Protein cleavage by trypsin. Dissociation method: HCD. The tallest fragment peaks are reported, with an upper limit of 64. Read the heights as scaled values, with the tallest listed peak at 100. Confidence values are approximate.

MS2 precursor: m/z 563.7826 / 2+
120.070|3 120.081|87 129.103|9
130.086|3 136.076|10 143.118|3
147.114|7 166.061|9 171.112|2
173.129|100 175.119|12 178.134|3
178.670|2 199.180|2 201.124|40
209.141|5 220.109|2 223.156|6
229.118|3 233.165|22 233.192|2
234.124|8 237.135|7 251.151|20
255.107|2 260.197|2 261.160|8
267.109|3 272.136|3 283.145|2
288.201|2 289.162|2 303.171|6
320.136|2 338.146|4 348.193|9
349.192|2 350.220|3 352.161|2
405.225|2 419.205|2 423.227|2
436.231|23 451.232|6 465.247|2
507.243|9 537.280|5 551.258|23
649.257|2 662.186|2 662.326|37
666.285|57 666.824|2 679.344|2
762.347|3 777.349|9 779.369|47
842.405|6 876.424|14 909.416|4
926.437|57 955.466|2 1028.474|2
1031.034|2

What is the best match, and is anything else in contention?
SLFLDDFNR [99%]

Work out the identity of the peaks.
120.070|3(none) 120.081|87(F immonium) 129.103|9(none)
130.086|3(none) 136.076|10(none) 143.118|3(none)
147.114|7(none) 166.061|9(none) 171.112|2(none)
173.129|100(a(2)+) 175.119|12(y(1)+) 178.134|3(none)
178.670|2(none) 199.180|2(none) 201.124|40(b(2)+)
209.141|5(none) 220.109|2(none) 223.156|6(none)
229.118|3(internal LD) 233.165|22(internal LF-CO) 233.192|2(none)
234.124|8(none) 237.135|7(none) 251.151|20(none)
255.107|2(none) 260.197|2(none) 261.160|8(internal LF)
267.109|3(none) 272.136|3(y(2)-NH3+) 283.145|2(none)
288.201|2(none) 289.162|2(y(2)+) 303.171|6(none)
320.136|2(none) 338.146|4(none) 348.193|9(b(3)+)
349.192|2(none) 350.220|3(none) 352.161|2(none)
405.225|2(none) 419.205|2(y(3)-NH3+) 423.227|2(none)
436.231|23(y(3)+) 451.232|6(none) 465.247|2(none)
507.243|9(none) 537.280|5(none) 551.258|23(y(4)+)
649.257|2(y(5)-NH3+) 662.186|2(none) 662.326|37(none)
666.285|57(y(5)+) 666.824|2(none) 679.344|2(none)
762.347|3(y(6)-NH3+) 777.349|9(none) 779.369|47(y(6)+)
842.405|6(none) 876.424|14(none) 909.416|4(y(7)-NH3+)
926.437|57(y(7)+) 955.466|2(none) 1028.474|2(none)
1031.034|2(none)
Probably mixed in: LHVDPENFR, charge 2, m/z 563.79; its peaks: b(2)+ 251.151, b(3)+ 350.220, b(4)+ 465.247, y(5)+ 662.326, y(6)+ 777.349, y(7)+ 876.424